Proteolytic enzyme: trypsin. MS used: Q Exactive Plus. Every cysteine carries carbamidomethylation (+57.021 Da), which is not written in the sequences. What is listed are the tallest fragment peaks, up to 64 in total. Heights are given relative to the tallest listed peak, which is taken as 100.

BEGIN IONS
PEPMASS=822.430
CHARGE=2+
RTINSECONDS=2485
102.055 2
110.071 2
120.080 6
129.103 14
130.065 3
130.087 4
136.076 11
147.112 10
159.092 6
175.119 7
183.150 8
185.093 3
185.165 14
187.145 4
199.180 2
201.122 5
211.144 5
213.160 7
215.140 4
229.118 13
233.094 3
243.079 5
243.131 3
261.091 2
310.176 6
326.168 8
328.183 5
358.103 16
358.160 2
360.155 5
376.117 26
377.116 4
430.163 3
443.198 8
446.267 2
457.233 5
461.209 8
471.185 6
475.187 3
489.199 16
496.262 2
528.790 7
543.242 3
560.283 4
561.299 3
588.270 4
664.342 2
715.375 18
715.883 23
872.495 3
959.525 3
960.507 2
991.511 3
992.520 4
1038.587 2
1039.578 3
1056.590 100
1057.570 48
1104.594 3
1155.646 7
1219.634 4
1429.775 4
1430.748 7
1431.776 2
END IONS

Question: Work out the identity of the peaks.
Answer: 175.119 is y1 +R; 446.267 is y4 +SLA; 872.495 is y8; 959.525 is y9 +S; 1056.590 is y10 +P; 528.790 is y10^2; 1155.646 is y11 +V; 261.091 is b2 +EM; 376.117 is b3 +D; 489.199 is b4 +L; 588.270 is b5 +V; 1038.587 is y10-H2O; 243.079 is b2-H2O; 358.103 is b3-H2O; 471.185 is b4-H2O; 102.055 is a1; 233.094 is a2; 461.209 is a4

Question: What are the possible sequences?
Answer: {"EMDLVPSGQQLSLAR": "99%"}

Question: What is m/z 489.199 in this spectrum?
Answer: The peak at m/z 489.199 is assigned to b4, which represents the first 4 residues (EMDL), charge 1+.

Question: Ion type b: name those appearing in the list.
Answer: b2, b3, b4 and b5.

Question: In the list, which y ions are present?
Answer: y1, y4, y8, y9, y10 and y11.